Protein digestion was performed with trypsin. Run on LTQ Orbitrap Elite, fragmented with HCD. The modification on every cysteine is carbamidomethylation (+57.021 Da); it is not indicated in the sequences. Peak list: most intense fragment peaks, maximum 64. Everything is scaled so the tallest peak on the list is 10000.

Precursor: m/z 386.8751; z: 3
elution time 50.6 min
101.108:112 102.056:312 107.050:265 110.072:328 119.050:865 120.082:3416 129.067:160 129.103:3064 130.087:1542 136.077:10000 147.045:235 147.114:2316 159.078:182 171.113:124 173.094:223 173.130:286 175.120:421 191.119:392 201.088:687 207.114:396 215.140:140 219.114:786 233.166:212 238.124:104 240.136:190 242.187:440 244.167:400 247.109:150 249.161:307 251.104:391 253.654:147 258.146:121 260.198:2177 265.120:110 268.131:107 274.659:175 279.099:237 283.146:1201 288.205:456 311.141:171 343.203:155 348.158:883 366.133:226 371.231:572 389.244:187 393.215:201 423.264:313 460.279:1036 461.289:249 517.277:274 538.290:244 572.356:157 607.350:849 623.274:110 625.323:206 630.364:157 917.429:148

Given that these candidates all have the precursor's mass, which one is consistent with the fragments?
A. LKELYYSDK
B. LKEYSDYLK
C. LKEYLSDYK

LKEYSDYLK, candidate B. Matching b and y ions: 4 for A, 8 for B and 5 for C.

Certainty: 0.99
Labelled peaks:
m/z 101.108: K immonium
m/z 102.056: E immonium
m/z 129.103: y1-H2O
m/z 130.087: y1-NH3
m/z 136.077: Y immonium
m/z 147.114: y1
m/z 240.136: int(KE-H2O)
m/z 242.187: b2
m/z 251.104: int(YS)
m/z 258.146: int(KE)
m/z 260.198: y2
m/z 279.099: int(DY)
m/z 366.133: int(YSD)
m/z 371.231: b3
m/z 423.264: y3
m/z 538.290: y4
m/z 625.323: y5
m/z 917.429: y7